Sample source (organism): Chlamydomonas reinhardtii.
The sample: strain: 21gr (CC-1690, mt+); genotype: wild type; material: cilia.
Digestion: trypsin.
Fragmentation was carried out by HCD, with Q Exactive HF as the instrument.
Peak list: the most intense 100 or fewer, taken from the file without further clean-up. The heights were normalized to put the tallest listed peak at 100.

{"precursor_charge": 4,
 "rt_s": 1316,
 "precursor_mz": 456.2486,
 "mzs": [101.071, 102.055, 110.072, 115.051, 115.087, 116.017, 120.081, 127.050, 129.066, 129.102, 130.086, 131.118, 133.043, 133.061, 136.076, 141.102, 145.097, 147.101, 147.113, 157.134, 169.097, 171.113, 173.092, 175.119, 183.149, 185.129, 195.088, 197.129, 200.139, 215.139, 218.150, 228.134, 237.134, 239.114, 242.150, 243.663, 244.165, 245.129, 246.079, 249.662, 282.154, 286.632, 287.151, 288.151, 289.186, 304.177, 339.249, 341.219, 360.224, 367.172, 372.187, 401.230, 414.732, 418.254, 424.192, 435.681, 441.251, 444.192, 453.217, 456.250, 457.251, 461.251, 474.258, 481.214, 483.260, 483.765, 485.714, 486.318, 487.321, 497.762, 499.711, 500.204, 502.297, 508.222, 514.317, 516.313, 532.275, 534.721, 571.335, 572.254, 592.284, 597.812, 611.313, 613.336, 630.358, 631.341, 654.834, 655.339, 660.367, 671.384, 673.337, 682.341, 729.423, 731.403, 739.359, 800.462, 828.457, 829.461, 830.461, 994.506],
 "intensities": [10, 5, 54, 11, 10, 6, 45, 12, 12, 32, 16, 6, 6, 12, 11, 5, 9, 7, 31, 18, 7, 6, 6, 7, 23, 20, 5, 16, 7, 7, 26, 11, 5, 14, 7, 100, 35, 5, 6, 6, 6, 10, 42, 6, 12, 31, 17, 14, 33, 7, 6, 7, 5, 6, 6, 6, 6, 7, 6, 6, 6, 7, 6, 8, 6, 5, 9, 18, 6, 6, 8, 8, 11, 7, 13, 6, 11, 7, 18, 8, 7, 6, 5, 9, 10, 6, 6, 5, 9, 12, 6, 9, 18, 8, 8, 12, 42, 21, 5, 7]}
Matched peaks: 147.113 y1 +K; 218.150 y2 +A; 289.186 y3 +A; 145.097 y3(2+); 360.224 y4 +A; 516.313 y6 +GV; 660.367 y8 +GS; 731.403 y9 +A; 828.457 y10 +P; 414.732 y10(2+); 483.260 y11(2+) +H; 597.812 y14(2+) +GAT; 654.834 y16(2+) +GG; 304.177 b2 +FR; 401.230 b3 +P; 514.317 b4 +I; 571.335 b5 +G; 497.762 b10(2+); 682.341 b15(2+); 129.102 y1-18; 130.086 y1-17; 200.139 y2-18; 474.258 y11-18(2+); 287.151 b2-17; 673.337 b15-18(2+); 486.318 a4; 456.250 p(4+); 228.134 int(IGG); 242.150 int(VAA); 367.172 int(GATH); 110.072 immonium H; 120.081 immonium F; 288.151 b2-17 isotope; 483.765 y11(2+) isotope; 487.321 a4 isotope; 655.339 y16(2+) isotope; 829.461 y10 isotope; 830.461 y10 2nd isotope
Best hit: FRPIGGGATHPAGSGVAAAK (99%)
Modified residues: none
Chemical formula: C80H128N26O23
Precursor error: +0.4 ppm
Backbone bonds with an ion: 15 of 19
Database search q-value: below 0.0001
Organism: Chlamydomonas reinhardtii
Order not fixed by the main ion series: F1-R2, G7-T9, G13-S14